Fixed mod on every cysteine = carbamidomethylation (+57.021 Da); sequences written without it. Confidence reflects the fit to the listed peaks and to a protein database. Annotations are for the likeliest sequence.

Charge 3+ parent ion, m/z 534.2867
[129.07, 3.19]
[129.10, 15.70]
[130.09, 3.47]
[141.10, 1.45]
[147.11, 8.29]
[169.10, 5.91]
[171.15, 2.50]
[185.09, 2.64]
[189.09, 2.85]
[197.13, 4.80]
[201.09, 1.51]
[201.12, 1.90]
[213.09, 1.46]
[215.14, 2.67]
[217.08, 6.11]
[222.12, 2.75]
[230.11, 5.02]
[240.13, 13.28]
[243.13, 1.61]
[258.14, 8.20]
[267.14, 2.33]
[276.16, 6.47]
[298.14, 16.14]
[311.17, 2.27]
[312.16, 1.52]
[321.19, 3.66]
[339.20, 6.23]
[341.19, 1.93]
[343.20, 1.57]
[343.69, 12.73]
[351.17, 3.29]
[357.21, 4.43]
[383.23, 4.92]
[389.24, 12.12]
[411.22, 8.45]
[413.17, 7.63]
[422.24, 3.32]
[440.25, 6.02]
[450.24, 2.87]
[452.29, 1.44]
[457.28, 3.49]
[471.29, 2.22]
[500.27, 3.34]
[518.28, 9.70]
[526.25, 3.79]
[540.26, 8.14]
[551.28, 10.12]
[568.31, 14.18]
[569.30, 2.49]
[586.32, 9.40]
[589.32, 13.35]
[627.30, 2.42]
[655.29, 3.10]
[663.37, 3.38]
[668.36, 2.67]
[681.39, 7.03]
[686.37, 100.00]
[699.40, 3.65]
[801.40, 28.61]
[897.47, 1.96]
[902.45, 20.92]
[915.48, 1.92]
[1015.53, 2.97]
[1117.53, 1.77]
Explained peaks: y1 at 147.11, y2 at 276.16, y3 at 389.24, y4 at 518.28, y5 at 589.32, y6 at 686.37, y6²⁺ at 343.69, y7 at 801.40, y8 at 902.45, y9 at 1015.53, b2 at 258.14, b3 at 357.21, b5 at 586.32, b6 at 699.40, b8 at 915.48, y1-H2O at 129.10, y1-NH3 at 130.09, y4-H2O at 500.27, y6-H2O at 668.36, b2-H2O at 240.13, b3-H2O at 339.20, b4-H2O at 440.25, b5-H2O at 568.31, b5-NH3 at 569.30, b6-H2O at 681.39, b8-H2O at 897.47, PA-CO internal at 141.10, PA internal at 169.10, DP-CO internal at 185.09, TD-CO internal at 189.09, LT-H2O internal at 197.13, AE internal at 201.09, VT internal at 201.12, DP internal at 213.09, LT internal at 215.14, TD internal at 217.08, TQ internal at 230.11, EI internal at 243.13, PAE internal at 298.14, TQL internal at 343.20, PAEI internal at 411.22, DPAE internal at 413.17, KVTQ internal at 457.28, PAEIE internal at 540.26
Peptide candidates:
  EKVTQLTDPAEIEK [99%]
Chemical formula: C69H117N17O26
Calculated mass: 1599.8356 Da
Error: +1.7 ppm
Bonds covered: 11 of 13
Protein match: Fe2OG dioxygenase domain-containing protein (SMACR_02180, A0A8S8ZYS7)
Location: 96-109
Organism: Sordaria macrospora
Order not fixed by the main ion series: E1-K2, T4-Q5

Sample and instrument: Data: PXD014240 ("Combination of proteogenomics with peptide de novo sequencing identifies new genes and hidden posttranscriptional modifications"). Sample from Sordaria macrospora. Recorded for this sample: strain: R19027 (wild type); genotype: wild type; genome: PRJNA391581; material: mycelium; time: 7 days; medium: BMM liquid medium; method: trypsin digestion, pH 8. For digestion, trypsin was used.